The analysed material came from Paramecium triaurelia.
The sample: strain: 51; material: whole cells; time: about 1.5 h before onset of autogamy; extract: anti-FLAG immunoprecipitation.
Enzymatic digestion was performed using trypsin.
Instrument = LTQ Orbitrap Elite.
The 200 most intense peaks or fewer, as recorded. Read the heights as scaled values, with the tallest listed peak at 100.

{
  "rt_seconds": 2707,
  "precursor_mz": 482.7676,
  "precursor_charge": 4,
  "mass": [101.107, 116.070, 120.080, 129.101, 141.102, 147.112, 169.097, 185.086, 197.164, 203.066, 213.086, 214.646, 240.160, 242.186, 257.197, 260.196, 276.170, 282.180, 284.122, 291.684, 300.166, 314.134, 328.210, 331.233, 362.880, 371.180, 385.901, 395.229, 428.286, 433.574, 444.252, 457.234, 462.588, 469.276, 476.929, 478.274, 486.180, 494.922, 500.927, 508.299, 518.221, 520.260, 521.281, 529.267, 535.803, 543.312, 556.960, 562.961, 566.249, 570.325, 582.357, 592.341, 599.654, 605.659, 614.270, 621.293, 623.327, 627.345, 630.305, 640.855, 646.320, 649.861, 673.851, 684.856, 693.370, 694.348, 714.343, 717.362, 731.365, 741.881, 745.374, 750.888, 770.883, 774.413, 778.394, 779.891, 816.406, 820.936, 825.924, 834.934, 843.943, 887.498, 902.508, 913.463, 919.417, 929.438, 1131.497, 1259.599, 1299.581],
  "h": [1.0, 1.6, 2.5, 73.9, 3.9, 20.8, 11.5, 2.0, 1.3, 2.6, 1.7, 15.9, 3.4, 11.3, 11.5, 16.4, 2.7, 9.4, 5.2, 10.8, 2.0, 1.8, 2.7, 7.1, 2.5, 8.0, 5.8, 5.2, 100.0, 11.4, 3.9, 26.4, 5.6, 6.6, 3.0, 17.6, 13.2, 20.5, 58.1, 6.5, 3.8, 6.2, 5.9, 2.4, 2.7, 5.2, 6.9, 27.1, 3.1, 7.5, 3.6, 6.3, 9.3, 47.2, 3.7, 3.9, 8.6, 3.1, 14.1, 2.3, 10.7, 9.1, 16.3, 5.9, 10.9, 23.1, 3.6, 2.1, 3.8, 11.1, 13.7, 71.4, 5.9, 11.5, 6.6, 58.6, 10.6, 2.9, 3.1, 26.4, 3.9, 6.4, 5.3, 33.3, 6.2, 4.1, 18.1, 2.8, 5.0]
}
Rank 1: LKKPDTGFKPADSDPAIK
Certainty: almost certain, 99%
Monoisotopic mass: 1927.0415 Da | Share of listed intensity explained: 80% | Bond coverage: 16 of 17 | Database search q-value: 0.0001 | Protein: Uncharacterized protein (POCTA_138.1.T0090058, A0A8S1SCR8) | Location: 4113-4130 | Stretches of unproven order: G7-F8
Fragment assignments:
mz,ion
147.11,y1
260.20,y2
331.23,y3
428.29,y4
214.65,y4^2
543.31,y5
745.37,y7
816.41,y8
913.46,y9
457.23,y9^2
521.28,y10^2
623.33,y12^2
673.85,y13^2
731.37,y14^2
779.89,y15^2
520.26,y15^3
843.94,y16^2
562.96,y16^3
605.66,y17^3
242.19,b2
582.36,b5
291.68,b5^2
887.50,b8
444.25,b8^2
508.30,b9^2
592.34,b11^2
395.23,b11^3
649.86,b12^2
433.57,b12^3
693.37,b13^2
462.59,b13^3
750.89,b14^2
500.93,b14^3
834.93,b16^2
556.96,b16^3
129.10,y1-H2O
770.88,y15-H2O^2
640.86,b12-H2O^2
684.86,b13-NH3^2
741.88,b14-H2O^2
825.92,b16-H2O^2
141.10,int PA-CO
169.10,int PA
203.07,int DS
213.09,int PD
257.20,int KK
276.17,int FK
282.18,int PAI
284.12,int PAD
314.13,int PDT
469.28,int KKPD
486.18,int PADSD
518.22,int PDTGF
646.32,int PDTGFK
101.11,K immonium
120.08,F immonium